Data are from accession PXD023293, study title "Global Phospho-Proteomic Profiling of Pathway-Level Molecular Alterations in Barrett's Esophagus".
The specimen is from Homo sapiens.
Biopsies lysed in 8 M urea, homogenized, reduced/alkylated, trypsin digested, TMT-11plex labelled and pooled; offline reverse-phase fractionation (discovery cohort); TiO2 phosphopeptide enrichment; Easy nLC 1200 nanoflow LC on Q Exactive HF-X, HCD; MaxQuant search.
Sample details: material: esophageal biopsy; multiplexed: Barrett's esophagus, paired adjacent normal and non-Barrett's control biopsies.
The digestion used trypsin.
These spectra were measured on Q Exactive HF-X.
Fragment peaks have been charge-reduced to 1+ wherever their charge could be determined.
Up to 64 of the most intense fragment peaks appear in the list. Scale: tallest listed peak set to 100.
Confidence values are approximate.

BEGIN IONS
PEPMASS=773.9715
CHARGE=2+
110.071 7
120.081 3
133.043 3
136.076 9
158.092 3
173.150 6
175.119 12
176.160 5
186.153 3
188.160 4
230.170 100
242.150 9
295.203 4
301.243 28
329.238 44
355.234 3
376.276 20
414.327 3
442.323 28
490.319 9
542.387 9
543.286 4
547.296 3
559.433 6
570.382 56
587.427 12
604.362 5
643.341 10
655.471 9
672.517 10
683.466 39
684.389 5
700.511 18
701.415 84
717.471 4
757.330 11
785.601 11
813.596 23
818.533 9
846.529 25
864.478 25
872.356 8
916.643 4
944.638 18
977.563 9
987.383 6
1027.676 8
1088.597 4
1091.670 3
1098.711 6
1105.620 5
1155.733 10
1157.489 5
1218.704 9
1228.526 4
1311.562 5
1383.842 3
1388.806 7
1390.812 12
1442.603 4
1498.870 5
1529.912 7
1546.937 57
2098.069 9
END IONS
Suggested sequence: [TMT6plex]-VLQLYPNNK[TMT6plex] (99%)
PTMs: a TMT 6/10/11-plex tag on the N-terminus and a TMT 6/10/11-plex tag on K9
Calculated monoisotopic mass: 1545.9285 Da
Precursor error: -0.0 ppm
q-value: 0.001
Organism: Homo sapiens
Measured neutral mass: 1545.928 Da
Residues whose order the peaks leave open: none
Fragment ions: cleaved tag at 230.170, y4 at 701.415, parent at 1546.937, b3 at 570.382, b1 at 329.238, b4 at 683.466, b2 at 442.323, a1 at 301.243, b5 at 846.529, y5 at 864.478, y1 at 376.276, a3 at 542.387, y6 at 977.563, a4 at 655.471, y2 at 490.319, immonium Y at 136.076, y8 at 1218.704, a5 at 818.533, LQ internal at 242.150, y4-NH3 at 684.389, y3 at 604.362, y7 at 1105.620, y7-NH3 at 1088.597, a2 at 414.327, LQL internal at 355.234